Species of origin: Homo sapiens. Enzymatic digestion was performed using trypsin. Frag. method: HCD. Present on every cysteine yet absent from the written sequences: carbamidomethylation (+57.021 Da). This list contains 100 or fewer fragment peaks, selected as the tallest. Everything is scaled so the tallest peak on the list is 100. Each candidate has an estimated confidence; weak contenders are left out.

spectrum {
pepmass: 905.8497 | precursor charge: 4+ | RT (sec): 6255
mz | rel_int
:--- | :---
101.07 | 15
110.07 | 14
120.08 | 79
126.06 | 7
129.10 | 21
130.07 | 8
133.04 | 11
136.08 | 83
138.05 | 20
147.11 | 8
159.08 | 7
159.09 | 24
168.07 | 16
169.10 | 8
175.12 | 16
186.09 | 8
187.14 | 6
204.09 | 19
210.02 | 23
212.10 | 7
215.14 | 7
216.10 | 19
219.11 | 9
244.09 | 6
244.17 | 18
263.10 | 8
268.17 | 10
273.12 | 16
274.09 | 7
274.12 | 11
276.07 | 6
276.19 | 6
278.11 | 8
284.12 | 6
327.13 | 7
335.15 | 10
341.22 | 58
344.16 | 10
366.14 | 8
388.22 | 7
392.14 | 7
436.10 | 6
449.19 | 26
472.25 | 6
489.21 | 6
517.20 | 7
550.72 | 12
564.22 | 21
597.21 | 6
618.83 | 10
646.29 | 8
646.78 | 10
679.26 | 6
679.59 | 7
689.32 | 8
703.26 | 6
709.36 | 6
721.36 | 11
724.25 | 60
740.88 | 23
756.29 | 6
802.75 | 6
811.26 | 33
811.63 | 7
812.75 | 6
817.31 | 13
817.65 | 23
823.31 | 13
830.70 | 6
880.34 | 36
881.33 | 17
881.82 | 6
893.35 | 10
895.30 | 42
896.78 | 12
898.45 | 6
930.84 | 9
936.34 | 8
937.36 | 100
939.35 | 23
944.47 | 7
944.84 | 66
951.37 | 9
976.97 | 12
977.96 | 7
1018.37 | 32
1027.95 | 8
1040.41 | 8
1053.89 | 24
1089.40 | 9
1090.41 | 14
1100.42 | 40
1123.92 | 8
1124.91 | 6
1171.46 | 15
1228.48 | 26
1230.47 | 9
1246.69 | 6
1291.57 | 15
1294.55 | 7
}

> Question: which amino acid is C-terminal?
Arginine, symbol R.

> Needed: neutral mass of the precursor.
Mass (neutral) 3619.370 Da, computed as (m/z − 1.00728) × 4.

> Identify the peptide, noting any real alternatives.
* CDCN[+0.9840]GHSETCHFDPAVFAASQGAYGGVCDNCR [0.99]

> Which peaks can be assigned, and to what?
175.12 (y1+) | 335.15 (y2+) | 449.19 (y3+) | 564.22 (y4+) | 724.25 (y5+) | 823.31 (y6+) | 880.34 (y7+) | 937.36 (y8+) | 1100.42 (y9+) | 550.72 (y9++) | 1171.46 (y10+) | 1228.48 (y11+) | 276.07 (b2+) | 436.10 (b3+) | 811.26 (b13++) | 895.30 (b15++) | 597.21 (b15+++) | 944.84 (b16++) | 1018.37 (b17++) | 1053.89 (b18++) | 1089.40 (b19++) | 817.31 (b22+++) | 802.75 (b13-NH3++) | 1123.92 (b20-H2O++) | 133.04 (a1+) | 159.08 (int AS) | 169.10 (int PA) | 186.09 (int QG) | 216.10 (int SQ) | 219.11 (int FA) | 263.10 (int FD) | 268.17 (int PAV) | 273.12 (int SQG) | 278.11 (int YGG) | 284.12 (int DPA) | 344.16 (int ASQG) | 101.07 (immonium Q) | 110.07 (immonium H) | 120.08 (immonium F) | 136.08 (immonium Y)

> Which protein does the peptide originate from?
Laminin subunit beta-3 (LAMB3, Q13751), residues 316 to 347.

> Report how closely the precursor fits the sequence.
-0.2 ppm, based on a calculated m/z of 905.8499.